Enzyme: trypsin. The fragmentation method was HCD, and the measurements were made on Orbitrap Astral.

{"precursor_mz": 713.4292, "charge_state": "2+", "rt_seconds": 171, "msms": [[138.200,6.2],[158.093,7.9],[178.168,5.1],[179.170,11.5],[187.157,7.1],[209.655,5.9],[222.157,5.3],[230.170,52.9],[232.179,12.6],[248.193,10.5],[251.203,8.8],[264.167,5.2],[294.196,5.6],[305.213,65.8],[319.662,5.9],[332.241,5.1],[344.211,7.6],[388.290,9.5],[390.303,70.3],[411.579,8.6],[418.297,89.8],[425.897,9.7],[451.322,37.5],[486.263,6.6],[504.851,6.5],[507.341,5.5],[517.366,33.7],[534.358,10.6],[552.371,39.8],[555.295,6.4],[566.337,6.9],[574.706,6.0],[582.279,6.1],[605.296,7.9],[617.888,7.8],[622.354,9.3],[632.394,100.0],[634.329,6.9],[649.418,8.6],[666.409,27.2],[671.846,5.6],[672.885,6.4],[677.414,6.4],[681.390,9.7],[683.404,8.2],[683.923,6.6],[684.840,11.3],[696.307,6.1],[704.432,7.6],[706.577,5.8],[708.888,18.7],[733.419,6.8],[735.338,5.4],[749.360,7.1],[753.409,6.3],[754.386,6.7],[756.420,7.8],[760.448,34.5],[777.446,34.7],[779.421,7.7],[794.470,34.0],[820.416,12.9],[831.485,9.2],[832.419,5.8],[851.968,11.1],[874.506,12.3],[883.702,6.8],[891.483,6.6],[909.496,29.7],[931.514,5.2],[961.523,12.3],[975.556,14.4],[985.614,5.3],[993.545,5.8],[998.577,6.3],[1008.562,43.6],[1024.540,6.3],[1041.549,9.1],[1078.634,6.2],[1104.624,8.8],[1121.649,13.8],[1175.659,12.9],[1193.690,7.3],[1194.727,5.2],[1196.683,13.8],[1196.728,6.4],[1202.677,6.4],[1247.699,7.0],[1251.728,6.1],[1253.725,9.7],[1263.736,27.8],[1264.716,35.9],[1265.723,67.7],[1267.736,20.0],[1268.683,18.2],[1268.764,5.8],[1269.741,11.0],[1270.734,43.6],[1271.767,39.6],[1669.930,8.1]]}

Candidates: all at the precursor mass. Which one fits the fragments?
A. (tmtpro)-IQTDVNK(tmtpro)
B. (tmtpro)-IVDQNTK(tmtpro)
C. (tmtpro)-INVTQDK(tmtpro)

Answer: B
Matching the b and y ions to the spectrum gives 4 for A, 12 for B and 5 for C.

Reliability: very strong
Assigned peaks:
| m/z | ion |
|---|---|
| 451.32 | y1 |
| 552.37 | y2 |
| 666.41 | y3 |
| 794.47 | y4 |
| 909.50 | y5 |
| 1008.56 | y6 |
| 418.30 | b1 |
| 517.37 | b2 |
| 632.39 | b3 |
| 760.45 | b4 |
| 874.51 | b5 |
| 975.56 | b6 |
| 534.36 | y2-18 |
| 777.45 | y4-17 |
| 891.48 | y5-18 |
| 390.30 | a1 |
| 704.43 | prec-18^2+ |
| 305.21 | cleaved tag |